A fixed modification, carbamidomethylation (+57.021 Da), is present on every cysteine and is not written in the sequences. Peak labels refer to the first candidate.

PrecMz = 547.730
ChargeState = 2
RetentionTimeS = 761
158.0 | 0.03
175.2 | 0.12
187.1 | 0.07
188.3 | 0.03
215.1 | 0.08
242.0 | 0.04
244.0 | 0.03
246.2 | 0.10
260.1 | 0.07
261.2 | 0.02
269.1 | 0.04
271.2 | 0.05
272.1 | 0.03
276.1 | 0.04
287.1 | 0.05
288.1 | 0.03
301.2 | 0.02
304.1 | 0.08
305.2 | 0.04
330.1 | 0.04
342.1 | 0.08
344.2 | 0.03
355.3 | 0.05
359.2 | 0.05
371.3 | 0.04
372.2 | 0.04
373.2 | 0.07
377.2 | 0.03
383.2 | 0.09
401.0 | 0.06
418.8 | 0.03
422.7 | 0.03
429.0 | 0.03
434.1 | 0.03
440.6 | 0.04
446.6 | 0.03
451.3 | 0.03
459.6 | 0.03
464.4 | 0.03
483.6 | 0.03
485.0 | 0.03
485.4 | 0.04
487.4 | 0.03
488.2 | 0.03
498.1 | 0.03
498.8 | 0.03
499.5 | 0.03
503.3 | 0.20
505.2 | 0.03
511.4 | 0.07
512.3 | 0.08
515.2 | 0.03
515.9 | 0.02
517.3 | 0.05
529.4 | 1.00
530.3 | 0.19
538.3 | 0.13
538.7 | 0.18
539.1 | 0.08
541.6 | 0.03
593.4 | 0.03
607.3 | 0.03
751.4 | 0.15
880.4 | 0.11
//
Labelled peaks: {"175.2": "y(1) +R", "276.1": "y(2) +T", "607.3": "y(5) +DTD", "304.1": "y(5)++", "751.4": "y(7) +GS", "880.4": "y(8) +E", "215.1": "b(2) +DV", "344.2": "b(3) +E", "488.2": "b(5) +GS", "383.2": "b(4)-H2O", "187.1": "a(2)", "538.7": "precursor-H2O++"}
Best match: DVEGSDTDTR
Certainty: 99%
Chemical formula: C41H67N13O22; Theoretical neutral mass: 1093.4524 Da; Backbone bonds with an ion: 5 of 9; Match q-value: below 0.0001; Protein: Importin N-terminal domain-containing protein (AB1Y20_005401, A0AB34J412); Location: 386-395

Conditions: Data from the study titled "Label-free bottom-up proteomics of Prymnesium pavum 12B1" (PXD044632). Origin (species): Prymnesium parvum. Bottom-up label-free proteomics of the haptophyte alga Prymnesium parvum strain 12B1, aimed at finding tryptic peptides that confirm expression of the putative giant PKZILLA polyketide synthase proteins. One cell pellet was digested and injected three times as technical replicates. Sample details: strain: 12B1; material: lyophilized cell pellet; extract: tryptic peptides (urea/SDS lysate). Protease for the digest: trypsin. Instrument = Orbitrap Fusion; fragmentation = CID. Fragment m/z values are accurate only to about 0.5.